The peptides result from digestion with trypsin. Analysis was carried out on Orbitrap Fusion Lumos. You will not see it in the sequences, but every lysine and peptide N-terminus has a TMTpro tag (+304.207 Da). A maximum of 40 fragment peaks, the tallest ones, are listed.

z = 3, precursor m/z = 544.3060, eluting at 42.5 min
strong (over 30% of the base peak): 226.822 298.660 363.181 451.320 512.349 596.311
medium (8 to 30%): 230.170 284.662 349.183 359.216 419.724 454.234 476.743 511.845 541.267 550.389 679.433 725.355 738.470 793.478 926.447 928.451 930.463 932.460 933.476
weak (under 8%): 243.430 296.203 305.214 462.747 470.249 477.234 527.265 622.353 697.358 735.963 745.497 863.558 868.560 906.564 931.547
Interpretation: GD[Dehydrated]HELNEVK
P(correct): 0.85
Competing matches: none in contention
PTMs: dehydration on D2 | Chemical formula: C59[13C]14H117N15[15N]4O22 | Cleavages seen: 6 of 8 | Precursor neutral mass: 1629.896 Da
Fragment annotation: 451.320 is y1; 550.389 is y2; 679.433 is y3; 793.478 is y4; 906.564 is y5; 596.311 is b3; 298.660 is b3²⁺; 725.355 is b4; 363.181 is b4²⁺; 419.724 is b5²⁺; 476.743 is b6²⁺; 541.267 is b7²⁺; 697.358 is a4; 305.214 is tag ion